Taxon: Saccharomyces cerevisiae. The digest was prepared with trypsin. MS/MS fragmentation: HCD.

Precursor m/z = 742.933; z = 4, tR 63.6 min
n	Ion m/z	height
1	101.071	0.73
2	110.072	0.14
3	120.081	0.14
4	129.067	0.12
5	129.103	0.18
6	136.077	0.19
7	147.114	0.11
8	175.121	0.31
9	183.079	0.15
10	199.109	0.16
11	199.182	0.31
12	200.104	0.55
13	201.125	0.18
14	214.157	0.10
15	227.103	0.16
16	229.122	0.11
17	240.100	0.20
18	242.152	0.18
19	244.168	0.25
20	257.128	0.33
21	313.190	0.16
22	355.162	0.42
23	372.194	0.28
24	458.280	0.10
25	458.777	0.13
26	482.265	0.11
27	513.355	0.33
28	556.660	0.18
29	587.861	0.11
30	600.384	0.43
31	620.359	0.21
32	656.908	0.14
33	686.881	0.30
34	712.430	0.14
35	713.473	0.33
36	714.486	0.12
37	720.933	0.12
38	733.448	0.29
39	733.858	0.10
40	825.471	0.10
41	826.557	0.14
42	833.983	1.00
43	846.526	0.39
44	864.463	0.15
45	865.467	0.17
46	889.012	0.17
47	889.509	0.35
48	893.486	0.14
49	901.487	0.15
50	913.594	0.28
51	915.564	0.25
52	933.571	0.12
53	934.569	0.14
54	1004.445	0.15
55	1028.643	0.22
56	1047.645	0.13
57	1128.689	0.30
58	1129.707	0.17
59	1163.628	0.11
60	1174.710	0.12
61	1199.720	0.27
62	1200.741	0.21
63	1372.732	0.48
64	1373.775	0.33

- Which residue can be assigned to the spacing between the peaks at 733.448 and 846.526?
  Gap: 113.078 | Match: leucine or isoleucine (L/I) | Residue mass: 113.084

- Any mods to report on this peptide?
  None.

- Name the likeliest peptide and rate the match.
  {"LLQQHIISLQQPEQLASQSLLSPLKR": "99%"}

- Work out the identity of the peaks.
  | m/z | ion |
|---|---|
| 833.983 | y15++ |
| 101.071 | immonium Q |
| 600.384 | y5 |
| 355.162 | internal-QPE |
| 846.526 | b7 |
| 889.509 | y16-NH3++ |
| 257.128 | internal-QQ |
| 513.355 | y4 |
| 713.473 | y6 |
| 175.121 | y1 |
| 199.182 | a2 |
| 1128.689 | y10 |
| 733.448 | b6 |
| 913.594 | y8 |
| 1199.720 | y11 |
| 915.564 | b8-H2O |
| 1028.643 | b9-H2O |
| 620.359 | b5 |
| 242.152 | internal-LQ |
| 201.125 | internal-IS |
| 889.012 | y16-H2O++ |
| 313.190 | internal-QLA |
| 227.103 | internal-PE |
| 199.109 | internal-PE-CO |
| 110.072 | immonium H |
| 712.430 | y13-NH3++ |
| 656.908 | y12++ |
| 934.569 | b8 isotope |
| 826.557 | y7 |
| 458.777 | b8-NH3++ |
| 933.571 | b8 |
| 720.933 | y13++ |
| 1174.710 | b10 |
| 587.861 | b10++ |
| 825.471 | y15-NH3++ |
| 458.280 | b8-H2O++ |
| 214.157 | internal-LQ-CO |